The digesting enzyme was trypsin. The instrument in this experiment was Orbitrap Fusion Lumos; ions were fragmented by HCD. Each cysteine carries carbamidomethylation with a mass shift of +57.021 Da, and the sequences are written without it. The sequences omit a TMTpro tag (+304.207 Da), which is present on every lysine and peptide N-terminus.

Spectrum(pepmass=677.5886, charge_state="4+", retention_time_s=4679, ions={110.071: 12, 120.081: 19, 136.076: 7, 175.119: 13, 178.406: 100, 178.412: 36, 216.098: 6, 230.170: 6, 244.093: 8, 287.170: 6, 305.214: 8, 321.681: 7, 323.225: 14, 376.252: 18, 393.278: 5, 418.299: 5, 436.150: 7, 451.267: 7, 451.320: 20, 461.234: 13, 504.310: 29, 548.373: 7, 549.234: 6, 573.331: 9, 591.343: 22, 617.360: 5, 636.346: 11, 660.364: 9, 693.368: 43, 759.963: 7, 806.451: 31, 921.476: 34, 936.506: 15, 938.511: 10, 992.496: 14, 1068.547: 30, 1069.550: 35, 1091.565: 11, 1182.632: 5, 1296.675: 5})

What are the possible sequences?
AQSSQDAVSSM[Oxidation]NLFDLGGQYLR (99%)

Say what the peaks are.
immonium F = 120.081, immonium Y = 136.076, y1 = 175.119, internal-QS = 216.098, internal-QD = 244.093, cleaved tag = 305.214, b1 = 376.252, internal-SSM[Oxidation]N = 436.150, y3 = 451.267, b2 = 504.310, b3-18 = 573.331, b3 = 591.343, y5 = 636.346, b4-18 = 660.364, y6 = 693.368, y7 = 806.451, b7 = 992.496, y9 = 1068.547, y9 isotope = 1069.550, b8 = 1091.565

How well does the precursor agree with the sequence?
The theoretical value, m/z 677.5884, yields a relative error of +0.3 ppm.

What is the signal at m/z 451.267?
m/z 451.267 is labelled y3, which refers to the last 3 residues (YLR), charge 1+.

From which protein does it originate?
Poly(U)-binding-splicing factor PUF60 (PUF60, Q9UHX1), residues 277 to 298.